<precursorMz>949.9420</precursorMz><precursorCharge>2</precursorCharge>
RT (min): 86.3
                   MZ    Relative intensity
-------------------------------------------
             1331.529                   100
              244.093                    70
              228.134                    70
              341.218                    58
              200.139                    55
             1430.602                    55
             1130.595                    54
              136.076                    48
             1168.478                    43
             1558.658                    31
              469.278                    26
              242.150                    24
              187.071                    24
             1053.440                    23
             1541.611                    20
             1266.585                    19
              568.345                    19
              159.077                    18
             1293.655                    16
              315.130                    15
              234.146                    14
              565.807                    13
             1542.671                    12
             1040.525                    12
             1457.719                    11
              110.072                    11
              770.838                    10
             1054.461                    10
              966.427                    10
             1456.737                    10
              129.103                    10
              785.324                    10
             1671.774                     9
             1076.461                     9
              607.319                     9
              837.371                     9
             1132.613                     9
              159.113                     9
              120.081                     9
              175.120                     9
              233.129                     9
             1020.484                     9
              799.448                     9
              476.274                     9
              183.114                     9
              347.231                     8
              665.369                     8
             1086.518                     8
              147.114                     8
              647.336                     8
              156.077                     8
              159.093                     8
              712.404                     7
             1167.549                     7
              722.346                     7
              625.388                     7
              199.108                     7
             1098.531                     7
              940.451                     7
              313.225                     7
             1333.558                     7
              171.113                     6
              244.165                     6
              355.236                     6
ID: NLLQVYDSEDDMEISK
How sure: very high, 99%
PTMs: none; Elemental formula: C80H127N19O32S; Error: +4.2 ppm; Explained intensity: 59%; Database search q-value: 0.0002
Labelled peaks: 129.103 -> y1-H2O; 136.076 -> imm(Y); 147.114 -> y1; 200.139 -> a2; 228.134 -> b2; 234.146 -> y2; 242.150 -> int(LQ); 313.225 -> a3; 341.218 -> b3; 347.231 -> y3; 355.236 -> int(LLQ); 469.278 -> b4; 476.274 -> y4; 568.345 -> b5; 607.319 -> y5; 722.346 -> y6; 770.838 -> y13-H2O++; 837.371 -> y7; 966.427 -> y8; 1053.440 -> y9; 1168.478 -> y10; 1331.529 -> y11; 1430.602 -> y12; 1541.611 -> y13-NH3; 1558.658 -> y13; 1671.774 -> y14

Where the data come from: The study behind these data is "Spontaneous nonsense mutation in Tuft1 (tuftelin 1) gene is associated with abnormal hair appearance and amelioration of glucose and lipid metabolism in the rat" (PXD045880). Sample species: Rattus norvegicus. The sample: strain: BXH6 recombinant inbred; material: liver; genotype: wild type. The peptides come from proteins digested with trypsin. Spectra from Orbitrap Exploris 480, fragmentation method HCD.